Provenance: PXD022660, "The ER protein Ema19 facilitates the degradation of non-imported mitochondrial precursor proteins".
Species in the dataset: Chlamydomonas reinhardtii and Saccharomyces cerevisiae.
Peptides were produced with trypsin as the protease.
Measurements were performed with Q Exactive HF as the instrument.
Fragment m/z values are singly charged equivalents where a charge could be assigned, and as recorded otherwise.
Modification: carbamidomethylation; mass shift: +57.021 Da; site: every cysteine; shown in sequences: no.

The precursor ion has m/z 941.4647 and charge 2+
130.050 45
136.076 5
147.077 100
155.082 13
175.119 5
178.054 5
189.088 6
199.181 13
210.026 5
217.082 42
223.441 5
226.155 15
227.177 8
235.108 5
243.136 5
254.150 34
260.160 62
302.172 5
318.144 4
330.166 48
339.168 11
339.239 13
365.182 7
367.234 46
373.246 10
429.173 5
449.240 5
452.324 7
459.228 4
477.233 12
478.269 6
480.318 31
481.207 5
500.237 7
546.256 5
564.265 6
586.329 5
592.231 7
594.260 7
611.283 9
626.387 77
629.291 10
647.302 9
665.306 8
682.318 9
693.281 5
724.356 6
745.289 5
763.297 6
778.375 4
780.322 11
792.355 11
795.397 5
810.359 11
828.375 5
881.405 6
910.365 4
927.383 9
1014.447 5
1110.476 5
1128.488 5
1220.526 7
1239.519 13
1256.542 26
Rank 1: no reliable match
Neutral mass: 1880.915 Da